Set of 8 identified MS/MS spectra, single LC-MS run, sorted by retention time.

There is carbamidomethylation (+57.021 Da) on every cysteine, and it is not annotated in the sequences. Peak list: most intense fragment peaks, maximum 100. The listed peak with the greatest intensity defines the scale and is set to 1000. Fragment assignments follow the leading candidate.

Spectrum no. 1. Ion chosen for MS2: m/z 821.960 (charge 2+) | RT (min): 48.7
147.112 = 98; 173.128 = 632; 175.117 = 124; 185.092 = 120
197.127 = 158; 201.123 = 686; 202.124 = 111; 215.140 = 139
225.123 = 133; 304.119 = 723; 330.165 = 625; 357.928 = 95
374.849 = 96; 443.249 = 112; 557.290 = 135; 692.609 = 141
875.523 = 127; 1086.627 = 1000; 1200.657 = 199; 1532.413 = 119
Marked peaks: y1 = 147.11 | a2 = 173.13 | b2 = 201.12 | b3 = 330.17 | b4 = 443.25 | b5 = 557.29 | y8 = 875.52 | y10 = 1086.63 | y11 = 1200.66
Rank 1: SLELNPNSSTALLRK
Certainty: 90%

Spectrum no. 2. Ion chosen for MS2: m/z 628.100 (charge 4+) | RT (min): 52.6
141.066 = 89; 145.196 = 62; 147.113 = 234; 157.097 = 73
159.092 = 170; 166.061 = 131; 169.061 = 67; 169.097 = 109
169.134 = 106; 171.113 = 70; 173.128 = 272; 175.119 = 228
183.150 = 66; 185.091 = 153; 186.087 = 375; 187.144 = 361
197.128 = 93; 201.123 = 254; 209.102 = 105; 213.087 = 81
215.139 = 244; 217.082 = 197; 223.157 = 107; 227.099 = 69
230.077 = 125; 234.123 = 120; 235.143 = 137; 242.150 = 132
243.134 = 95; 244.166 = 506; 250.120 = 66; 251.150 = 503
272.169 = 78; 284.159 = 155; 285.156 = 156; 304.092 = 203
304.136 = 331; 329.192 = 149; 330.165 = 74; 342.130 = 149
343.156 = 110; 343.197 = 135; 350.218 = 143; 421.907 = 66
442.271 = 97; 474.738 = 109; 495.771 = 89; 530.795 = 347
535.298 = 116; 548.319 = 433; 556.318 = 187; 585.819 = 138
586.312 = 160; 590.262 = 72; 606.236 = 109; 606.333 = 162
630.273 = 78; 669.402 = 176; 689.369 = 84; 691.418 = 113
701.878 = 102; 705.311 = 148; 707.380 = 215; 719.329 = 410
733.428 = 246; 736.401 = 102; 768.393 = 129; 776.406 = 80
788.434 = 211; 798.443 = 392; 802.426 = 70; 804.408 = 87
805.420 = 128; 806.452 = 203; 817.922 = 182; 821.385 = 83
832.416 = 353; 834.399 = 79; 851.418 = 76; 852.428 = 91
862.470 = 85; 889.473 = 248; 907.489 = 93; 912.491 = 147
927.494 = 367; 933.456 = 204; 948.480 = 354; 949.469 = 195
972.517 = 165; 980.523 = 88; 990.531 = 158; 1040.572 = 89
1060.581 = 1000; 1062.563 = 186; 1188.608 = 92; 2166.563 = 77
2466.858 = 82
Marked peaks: b2-NH3 = 169.06 | y1 = 175.12 | b2 = 186.09 | b3 = 285.16 | int(TLQ) = 343.20 | int(VIH) = 350.22 | b10-H2O²⁺ = 495.77 | y9²⁺ = 530.80 | b5 = 535.30 | y4 = 548.32 | y10-H2O²⁺ = 585.82 | y10-NH3²⁺ = 586.31 | b6 = 606.33 | b7-H2O = 689.37 | y12²⁺ = 701.88 | b7 = 707.38 | y6 = 733.43 | b8-H2O = 788.43 | b8 = 806.45 | y7 = 862.47 | b9-H2O = 889.47 | b9 = 907.49 | b19-H2O²⁺ = 972.52 | b10-H2O = 990.53 | y9 = 1060.58
Rank 1: ANVIHATVTTVTLQPTEGKPLYR
Certainty: 99%

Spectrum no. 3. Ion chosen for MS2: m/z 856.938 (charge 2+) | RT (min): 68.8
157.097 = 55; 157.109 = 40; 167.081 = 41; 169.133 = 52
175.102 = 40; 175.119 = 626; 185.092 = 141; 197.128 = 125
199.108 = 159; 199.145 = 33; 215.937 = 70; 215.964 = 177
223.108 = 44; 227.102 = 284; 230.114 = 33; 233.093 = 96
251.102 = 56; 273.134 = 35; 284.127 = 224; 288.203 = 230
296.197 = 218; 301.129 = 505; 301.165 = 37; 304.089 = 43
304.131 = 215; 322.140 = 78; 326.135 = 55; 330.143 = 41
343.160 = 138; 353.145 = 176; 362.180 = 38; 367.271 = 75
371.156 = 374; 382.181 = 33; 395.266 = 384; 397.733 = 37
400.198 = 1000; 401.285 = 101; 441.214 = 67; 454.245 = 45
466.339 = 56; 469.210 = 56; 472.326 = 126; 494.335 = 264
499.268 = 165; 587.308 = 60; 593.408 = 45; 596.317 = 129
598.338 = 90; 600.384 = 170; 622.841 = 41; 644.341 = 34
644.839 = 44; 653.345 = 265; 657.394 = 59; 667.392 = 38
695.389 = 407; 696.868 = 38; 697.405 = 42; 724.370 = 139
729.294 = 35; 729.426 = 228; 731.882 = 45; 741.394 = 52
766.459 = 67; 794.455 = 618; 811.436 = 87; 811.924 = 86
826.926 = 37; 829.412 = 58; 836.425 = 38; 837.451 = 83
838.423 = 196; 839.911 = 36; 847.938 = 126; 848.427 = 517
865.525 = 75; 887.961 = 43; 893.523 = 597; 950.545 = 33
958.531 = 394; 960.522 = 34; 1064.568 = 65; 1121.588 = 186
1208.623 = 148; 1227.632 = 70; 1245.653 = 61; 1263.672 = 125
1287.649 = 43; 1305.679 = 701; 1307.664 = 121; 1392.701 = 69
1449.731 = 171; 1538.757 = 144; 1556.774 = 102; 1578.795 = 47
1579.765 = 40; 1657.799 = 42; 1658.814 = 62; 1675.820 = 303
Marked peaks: y1-H2O = 157.11 | y1 = 175.12 | a2 = 223.11 | b2-H2O = 233.09 | b2 = 251.10 | b3-H2O = 304.13 | b3 = 322.14 | a4 = 441.21 | b4 = 469.21 | y4-NH3 = 587.31 | y9²⁺ = 622.84 | y5-NH3 = 724.37 | b6-NH3 = 729.29 | y5 = 741.39 | y6-NH3 = 837.45 | parent-H2O²⁺ = 847.94 | parent-NH3²⁺ = 848.43 | y9-NH3 = 1227.63 | b12 = 1538.76
Rank 1: YSAFYNLLHCLRR
Certainty: 90%

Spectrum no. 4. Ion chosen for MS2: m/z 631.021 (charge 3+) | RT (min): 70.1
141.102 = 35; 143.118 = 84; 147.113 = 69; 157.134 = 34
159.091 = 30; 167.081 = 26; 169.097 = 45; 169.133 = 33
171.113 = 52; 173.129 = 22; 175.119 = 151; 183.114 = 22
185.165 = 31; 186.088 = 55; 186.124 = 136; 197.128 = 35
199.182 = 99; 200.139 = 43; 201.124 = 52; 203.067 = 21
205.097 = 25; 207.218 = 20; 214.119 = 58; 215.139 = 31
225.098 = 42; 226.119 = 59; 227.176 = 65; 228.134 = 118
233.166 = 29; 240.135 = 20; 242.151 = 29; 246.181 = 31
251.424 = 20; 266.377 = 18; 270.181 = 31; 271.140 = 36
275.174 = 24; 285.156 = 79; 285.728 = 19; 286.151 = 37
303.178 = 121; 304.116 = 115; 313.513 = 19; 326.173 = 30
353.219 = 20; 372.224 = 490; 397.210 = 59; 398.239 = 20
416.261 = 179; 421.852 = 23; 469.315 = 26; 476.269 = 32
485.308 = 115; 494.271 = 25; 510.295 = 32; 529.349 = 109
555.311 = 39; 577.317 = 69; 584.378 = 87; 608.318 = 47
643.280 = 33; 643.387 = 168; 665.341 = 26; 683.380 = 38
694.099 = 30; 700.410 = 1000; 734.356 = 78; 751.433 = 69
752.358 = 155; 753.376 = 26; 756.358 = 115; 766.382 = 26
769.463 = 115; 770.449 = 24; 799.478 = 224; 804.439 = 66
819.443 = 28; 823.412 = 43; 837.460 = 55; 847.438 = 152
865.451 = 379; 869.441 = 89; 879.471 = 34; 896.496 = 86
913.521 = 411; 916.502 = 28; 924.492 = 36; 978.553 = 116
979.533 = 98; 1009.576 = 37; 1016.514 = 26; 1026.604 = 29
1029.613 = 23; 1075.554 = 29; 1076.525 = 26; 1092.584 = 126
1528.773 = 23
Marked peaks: a2 = 143.12 | b2 = 171.11 | int(SL-CO) = 173.13 | y1 = 175.12 | int(SL-H2O) = 183.11 | int(NV-CO) = 186.12 | int(LI-CO) = 199.18 | int(IN-CO) = 200.14 | int(SL) = 201.12 | int(NV) = 214.12 | int(SH) = 225.10 | int(LI) = 227.18 | int(IN) = 228.13 | int(LQ) = 242.15 | b3 = 270.18 | int(NVG) = 271.14 | int(GNL) = 285.16 | y2-NH3 = 286.15 | y2 = 303.18 | int(GNLL) = 398.24 | y3 = 416.26 | b5 = 494.27 | y4 = 529.35 | b6 = 608.32 | y5 = 643.39 | b7 = 665.34 | y6-NH3 = 683.38 | y6 = 700.41 | b8-H2O = 734.36 | y7 = 799.48 | a9 = 837.46 | b9-H2O = 847.44 | b9 = 865.45 | y8-NH3 = 896.50 | y8 = 913.52 | y9-NH3 = 1009.58 | y9 = 1026.60 | b11-NH3 = 1075.55 | b11 = 1092.58
Rank 1: GLVSHNGSLINVGNLLQR
Certainty: 99%
Apparently also in the isolation window: APLDIPVPDPVK, charge 2, m/z 630.86; its peaks: y1 = 147.11 | b2 = 169.10 | y2 = 246.18 | b4 = 397.21 | b5 = 510.30 | y5 = 555.31 | y7 = 751.43

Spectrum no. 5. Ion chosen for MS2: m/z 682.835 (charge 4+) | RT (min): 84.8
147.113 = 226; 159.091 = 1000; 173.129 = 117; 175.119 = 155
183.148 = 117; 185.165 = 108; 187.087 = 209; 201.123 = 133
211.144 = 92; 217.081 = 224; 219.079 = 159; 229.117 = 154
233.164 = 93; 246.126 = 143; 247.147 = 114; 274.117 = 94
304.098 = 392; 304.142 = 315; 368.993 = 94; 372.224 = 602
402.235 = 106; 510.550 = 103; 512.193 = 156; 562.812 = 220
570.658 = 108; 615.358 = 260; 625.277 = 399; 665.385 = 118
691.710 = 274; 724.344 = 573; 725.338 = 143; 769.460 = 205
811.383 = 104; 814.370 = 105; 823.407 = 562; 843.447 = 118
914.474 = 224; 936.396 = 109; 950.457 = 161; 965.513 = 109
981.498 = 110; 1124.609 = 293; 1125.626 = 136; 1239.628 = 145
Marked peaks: y1 = 147.11 | imm W = 159.09 | int(PL-CO) = 183.15 | int(PL) = 211.14 | int(SE) = 217.08 | a2 = 219.08 | b5-H2O²⁺ = 304.14 | b4 = 512.19 | y10²⁺ = 562.81 | y5 = 615.36 | b5 = 625.28 | b6 = 724.34 | b7 = 823.41 | y7 = 843.45 | y8 = 914.47 | y10 = 1124.61 | y11 = 1239.63
Rank 1: DMQHLVVWTSEYDPLANNPGWKK
Certainty: 90%

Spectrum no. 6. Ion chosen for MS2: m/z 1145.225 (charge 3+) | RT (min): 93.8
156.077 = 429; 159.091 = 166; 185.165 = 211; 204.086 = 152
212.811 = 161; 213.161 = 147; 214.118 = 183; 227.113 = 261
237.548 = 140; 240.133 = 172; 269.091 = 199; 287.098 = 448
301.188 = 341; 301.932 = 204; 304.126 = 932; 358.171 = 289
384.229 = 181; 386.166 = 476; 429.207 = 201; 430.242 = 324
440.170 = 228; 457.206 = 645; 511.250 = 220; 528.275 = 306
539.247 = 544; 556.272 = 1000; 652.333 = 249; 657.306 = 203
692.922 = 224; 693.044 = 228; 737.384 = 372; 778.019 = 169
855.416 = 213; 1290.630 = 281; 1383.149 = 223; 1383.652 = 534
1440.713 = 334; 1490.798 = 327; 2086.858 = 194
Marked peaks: y1 = 156.08 | int(VI-CO) = 185.17 | int(VI) = 213.16 | int(NV) = 214.12 | y2 = 227.11 | b3-H2O = 269.09 | b3 = 287.10 | a4 = 358.17 | b4 = 386.17 | a5 = 429.21 | b5-NH3 = 440.17 | b5 = 457.21 | a6 = 528.28 | b6-NH3 = 539.25 | b6 = 556.27 | b7-NH3 = 652.33 | y7 = 737.38 | b9 = 855.42 | y26²⁺ = 1383.15 | y26²⁺ iso1 = 1383.65 | y14 = 1490.80
Rank 1: GDNVAVIGEIDEETDSALDLGNIRAEPLNSVAH
Certainty: 90%

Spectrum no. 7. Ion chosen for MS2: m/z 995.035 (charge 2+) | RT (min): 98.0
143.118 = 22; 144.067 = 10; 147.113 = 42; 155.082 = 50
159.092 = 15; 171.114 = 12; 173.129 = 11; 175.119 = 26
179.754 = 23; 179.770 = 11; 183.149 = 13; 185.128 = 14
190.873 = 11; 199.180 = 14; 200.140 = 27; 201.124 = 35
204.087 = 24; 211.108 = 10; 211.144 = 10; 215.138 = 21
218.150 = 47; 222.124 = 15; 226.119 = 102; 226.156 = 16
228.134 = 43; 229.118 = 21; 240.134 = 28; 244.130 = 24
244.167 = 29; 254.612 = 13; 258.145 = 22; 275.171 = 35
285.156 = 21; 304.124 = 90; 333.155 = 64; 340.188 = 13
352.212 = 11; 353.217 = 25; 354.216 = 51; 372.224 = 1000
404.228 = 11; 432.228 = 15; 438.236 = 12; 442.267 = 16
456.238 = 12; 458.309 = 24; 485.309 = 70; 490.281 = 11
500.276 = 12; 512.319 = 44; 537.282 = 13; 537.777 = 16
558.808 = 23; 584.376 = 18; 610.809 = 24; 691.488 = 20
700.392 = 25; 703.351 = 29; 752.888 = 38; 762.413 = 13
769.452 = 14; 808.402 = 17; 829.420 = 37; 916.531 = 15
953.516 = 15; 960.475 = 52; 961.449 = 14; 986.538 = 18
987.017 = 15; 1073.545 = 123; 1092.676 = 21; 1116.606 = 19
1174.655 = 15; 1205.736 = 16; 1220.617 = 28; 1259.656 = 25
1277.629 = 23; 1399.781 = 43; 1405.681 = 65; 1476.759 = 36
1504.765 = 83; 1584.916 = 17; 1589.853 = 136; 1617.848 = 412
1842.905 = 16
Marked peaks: y1 = 147.11 | int(PG) = 155.08 | int(IP-CO) = 183.15 | y2-H2O = 200.14 | y2-NH3 = 201.12 | int(IP) = 211.14 | y2 = 218.15 | int(PGA) = 226.12 | int(QV) = 228.13 | y3-NH3 = 258.15 | y3 = 275.17 | int(GQV) = 285.16 | int(FGQ) = 333.16 | y4-H2O = 354.22 | y4 = 372.22 | y5 = 485.31 | b4 = 512.32 | b9²⁺ = 537.28 | y6 = 584.38 | b10²⁺ = 610.81 | b12²⁺ = 703.35 | b13²⁺ = 752.89 | y8 = 769.45 | b7 = 829.42 | y9 = 916.53 | b8 = 960.48 | b9 = 1073.55 | b10 = 1220.62 | b11 = 1277.63 | b12 = 1405.68 | b13 = 1504.77 | a14 = 1589.85 | b14 = 1617.85
Rank 1: RLLEGMEMIFGQVIPGAK
Certainty: 99%

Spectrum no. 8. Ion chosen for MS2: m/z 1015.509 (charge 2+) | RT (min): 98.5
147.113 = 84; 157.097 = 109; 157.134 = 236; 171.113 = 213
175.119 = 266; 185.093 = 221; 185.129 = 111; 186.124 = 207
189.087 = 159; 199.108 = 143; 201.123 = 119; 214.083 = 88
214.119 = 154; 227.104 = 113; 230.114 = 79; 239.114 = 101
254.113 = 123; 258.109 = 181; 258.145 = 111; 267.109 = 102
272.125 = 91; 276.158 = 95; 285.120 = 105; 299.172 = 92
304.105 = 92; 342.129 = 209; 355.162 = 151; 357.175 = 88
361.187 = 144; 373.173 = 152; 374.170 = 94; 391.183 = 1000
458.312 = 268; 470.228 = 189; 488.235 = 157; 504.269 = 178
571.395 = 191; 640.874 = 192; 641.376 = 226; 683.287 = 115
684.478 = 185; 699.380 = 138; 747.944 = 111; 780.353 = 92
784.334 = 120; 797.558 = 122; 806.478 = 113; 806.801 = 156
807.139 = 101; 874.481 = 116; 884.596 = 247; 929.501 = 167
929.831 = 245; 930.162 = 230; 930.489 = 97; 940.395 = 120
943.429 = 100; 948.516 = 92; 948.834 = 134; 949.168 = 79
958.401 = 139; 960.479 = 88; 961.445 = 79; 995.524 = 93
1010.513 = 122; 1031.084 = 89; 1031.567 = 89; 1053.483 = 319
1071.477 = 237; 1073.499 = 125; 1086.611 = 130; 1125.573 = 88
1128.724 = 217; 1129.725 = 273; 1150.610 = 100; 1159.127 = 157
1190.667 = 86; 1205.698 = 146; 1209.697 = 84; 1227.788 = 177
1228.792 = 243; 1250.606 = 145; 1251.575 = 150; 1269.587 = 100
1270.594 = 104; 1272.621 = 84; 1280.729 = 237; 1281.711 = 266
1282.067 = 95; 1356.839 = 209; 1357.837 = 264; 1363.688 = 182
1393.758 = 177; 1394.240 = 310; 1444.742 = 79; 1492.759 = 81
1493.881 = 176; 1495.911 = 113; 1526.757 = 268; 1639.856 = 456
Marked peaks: y2-H2O = 189.09 | b2 = 239.11 | y4-H2O = 373.17 | y4 = 391.18 | y5 = 504.27 | b6 = 699.38 | b11 = 1250.61 | b12 = 1363.69 | b13 = 1526.76 | b14 = 1639.86
Rank 1: THFSLITSFSELYLPSST
Certainty: 90%

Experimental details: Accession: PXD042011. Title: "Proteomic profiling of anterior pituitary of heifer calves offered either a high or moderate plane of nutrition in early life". Biological source: Bos taurus. The sample: material: anterior pituitary; time: 21 weeks of age. The peptides result from digestion with trypsin. The mass spectrometer used was Q Exactive HF, with HCD as the fragmentation method.